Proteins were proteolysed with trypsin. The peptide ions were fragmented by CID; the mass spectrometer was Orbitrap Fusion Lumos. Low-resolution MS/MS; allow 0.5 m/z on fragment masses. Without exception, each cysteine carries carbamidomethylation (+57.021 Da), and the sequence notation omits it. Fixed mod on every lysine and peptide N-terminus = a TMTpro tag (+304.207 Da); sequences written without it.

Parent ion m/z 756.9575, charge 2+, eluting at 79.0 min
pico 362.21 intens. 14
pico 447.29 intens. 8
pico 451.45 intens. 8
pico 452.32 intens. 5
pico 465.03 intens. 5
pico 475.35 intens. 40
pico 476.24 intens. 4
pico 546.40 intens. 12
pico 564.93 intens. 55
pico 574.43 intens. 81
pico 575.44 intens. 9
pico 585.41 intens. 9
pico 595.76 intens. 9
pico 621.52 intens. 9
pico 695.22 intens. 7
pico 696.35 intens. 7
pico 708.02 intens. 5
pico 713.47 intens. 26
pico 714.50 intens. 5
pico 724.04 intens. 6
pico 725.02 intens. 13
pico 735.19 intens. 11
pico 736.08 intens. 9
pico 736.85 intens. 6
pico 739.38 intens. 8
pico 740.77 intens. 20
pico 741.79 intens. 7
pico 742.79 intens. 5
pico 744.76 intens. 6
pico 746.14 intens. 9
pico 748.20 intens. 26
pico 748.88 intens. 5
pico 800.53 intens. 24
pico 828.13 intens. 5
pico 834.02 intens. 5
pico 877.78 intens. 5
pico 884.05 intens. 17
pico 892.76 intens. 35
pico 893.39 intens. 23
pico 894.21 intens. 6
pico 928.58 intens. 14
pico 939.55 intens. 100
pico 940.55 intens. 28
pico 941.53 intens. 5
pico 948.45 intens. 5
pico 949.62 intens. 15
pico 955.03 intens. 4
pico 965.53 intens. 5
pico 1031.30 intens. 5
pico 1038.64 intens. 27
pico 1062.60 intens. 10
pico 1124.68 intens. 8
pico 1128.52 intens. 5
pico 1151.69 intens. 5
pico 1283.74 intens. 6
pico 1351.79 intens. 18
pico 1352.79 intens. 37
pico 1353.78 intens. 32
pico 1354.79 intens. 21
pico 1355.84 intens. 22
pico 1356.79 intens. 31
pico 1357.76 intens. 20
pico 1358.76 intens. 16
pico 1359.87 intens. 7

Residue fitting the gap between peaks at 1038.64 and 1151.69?
For a gap of 113.05, the match is leucine or isoleucine (L/I), with residue mass 113.08.

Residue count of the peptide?
A total of 11 residues.

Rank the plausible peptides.
#1 GLVPEQPVTLR [99%]

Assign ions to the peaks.
b1 = 362.21; a2 = 447.29; b2 = 475.35; b2 isotope = 476.24; a3 = 546.40; b3 = 574.43; b3 isotope = 575.44; y5 = 585.41; y6-NH3 = 696.35; y6 = 713.47; y6 isotope = 714.50; precursor-H2O^2 = 748.20; b5 = 800.53; b6 = 928.58; y8 = 939.55; y8 isotope = 940.55; y9 = 1038.64; b8 = 1124.68; y10 = 1151.69